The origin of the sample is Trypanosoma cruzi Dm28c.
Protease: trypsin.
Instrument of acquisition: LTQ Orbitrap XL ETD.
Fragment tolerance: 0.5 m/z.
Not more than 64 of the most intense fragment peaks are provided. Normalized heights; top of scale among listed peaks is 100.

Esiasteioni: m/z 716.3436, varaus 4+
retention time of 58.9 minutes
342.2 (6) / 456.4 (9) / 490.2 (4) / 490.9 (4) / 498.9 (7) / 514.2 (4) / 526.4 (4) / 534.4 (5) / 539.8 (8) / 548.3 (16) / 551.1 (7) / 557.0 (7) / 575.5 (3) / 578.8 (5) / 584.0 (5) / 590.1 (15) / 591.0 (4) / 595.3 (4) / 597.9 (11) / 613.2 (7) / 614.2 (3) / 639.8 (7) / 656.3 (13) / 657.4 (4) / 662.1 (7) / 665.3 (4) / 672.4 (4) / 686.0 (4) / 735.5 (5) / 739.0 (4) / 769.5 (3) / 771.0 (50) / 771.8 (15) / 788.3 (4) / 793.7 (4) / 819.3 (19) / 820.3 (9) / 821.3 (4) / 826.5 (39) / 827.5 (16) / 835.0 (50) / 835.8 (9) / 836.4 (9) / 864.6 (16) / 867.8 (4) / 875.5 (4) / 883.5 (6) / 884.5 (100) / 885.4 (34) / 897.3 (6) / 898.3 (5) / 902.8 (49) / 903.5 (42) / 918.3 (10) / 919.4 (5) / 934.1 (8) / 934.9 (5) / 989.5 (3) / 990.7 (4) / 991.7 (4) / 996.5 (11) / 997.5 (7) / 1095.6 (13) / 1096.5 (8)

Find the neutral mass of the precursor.
Neutral mass = 4 × (m/z − 1.00728) = 2861.345 Da.

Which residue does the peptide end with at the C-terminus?
Arginine (R)

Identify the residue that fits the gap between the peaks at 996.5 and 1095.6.
Gap of 99.1 observed, consistent with residue mass 99.1 for valine (V).

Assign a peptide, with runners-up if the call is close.
GVDIDRINLVVQFDM(ox)ASDADSC(cam)LHR (prob. 99%)

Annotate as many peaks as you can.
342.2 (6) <unknown> / 456.4 (9) <unknown> / 490.2 (4) <unknown> / 490.9 (4) <unknown> / 498.9 (7) <unknown> / 514.2 (4) <unknown> / 526.4 (4) <unknown> / 534.4 (5) <unknown> / 539.8 (8) <unknown> / 548.3 (16) <b10++> / 551.1 (7) <unknown> / 557.0 (7) <unknown> / 575.5 (3) <unknown> / 578.8 (5) <unknown> / 584.0 (5) <unknown> / 590.1 (15) <y15+++> / 591.0 (4) <unknown> / 595.3 (4) <unknown> / 597.9 (11) <b11++> / 613.2 (7) <unknown> / 614.2 (3) <unknown> / 639.8 (7) <unknown> / 656.3 (13) <b6> / 657.4 (4) <b6 13C> / 662.1 (7) <b12++> / 665.3 (4) <unknown> / 672.4 (4) <y5> / 686.0 (4) <unknown> / 735.5 (5) <b13++> / 739.0 (4) <unknown> / 769.5 (3) <unknown> / 771.0 (50) <y13++> / 771.8 (15) <unknown> / 788.3 (4) <unknown> / 793.7 (4) <unknown> / 819.3 (19) <unknown> / 820.3 (9) <unknown> / 821.3 (4) <unknown> / 826.5 (39) <unknown> / 827.5 (16) <unknown> / 835.0 (50) <y14++> / 835.8 (9) <unknown> / 836.4 (9) <unknown> / 864.6 (16) <y22+++> / 867.8 (4) <unknown> / 875.5 (4) <unknown> / 883.5 (6) <b8> / 884.5 (100) <y15++> / 885.4 (34) <unknown> / 897.3 (6) <unknown> / 898.3 (5) <unknown> / 902.8 (49) <y23+++> / 903.5 (42) <unknown> / 918.3 (10) <unknown> / 919.4 (5) <unknown> / 934.1 (8) <y16++> / 934.9 (5) <unknown> / 989.5 (3) <unknown> / 990.7 (4) <y17++> / 991.7 (4) <unknown> / 996.5 (11) <b9> / 997.5 (7) <b9 13C> / 1095.6 (13) <b10> / 1096.5 (8) <b10 13C>

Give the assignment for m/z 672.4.
m/z 672.4 = y5; the last 5 residues (SCLHR), charge 1+.

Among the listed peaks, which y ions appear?
y5, y13, y14, y15, y16, y17, y22 and y23.